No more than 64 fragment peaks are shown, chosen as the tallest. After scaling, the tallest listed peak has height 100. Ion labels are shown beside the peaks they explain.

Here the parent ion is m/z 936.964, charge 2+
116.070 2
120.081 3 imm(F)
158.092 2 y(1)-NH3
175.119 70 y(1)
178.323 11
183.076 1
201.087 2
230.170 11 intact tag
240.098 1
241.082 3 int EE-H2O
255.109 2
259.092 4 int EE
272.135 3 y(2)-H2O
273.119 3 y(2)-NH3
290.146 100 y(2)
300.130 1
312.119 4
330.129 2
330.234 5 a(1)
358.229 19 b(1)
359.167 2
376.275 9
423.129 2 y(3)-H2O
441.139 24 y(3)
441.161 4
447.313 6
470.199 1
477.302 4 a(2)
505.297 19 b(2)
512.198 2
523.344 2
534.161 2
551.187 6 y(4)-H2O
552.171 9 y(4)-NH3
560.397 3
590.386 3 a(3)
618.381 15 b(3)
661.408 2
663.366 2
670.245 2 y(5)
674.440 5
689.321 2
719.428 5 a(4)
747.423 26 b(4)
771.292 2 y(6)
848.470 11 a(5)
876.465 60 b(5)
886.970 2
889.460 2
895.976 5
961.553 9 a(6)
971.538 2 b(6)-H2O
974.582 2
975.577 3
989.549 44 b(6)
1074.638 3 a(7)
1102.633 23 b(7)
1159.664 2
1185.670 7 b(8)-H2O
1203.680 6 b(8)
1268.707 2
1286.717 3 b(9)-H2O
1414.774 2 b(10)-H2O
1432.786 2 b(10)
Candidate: [+229.1629]-QFLEELLTTQC[+47.9847]DR - strong, 90%
PTMs: a TMT 6/10/11-plex tag on the N-terminus and trioxidation on C11
Molecular formula: C76[13C]4H130N19[15N]O29S
Monoisotopic mass: 1871.9138 Da
Bonds covered: 11 of 12
Measured neutral mass: 1871.913 Da

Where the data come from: The biological source of the sample is Mus musculus. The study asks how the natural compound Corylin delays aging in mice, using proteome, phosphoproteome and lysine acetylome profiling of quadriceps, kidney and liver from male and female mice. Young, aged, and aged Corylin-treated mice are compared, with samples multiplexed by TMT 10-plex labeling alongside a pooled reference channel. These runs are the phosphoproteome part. Digest: trypsin. For these measurements the instrument was Orbitrap Fusion Lumos.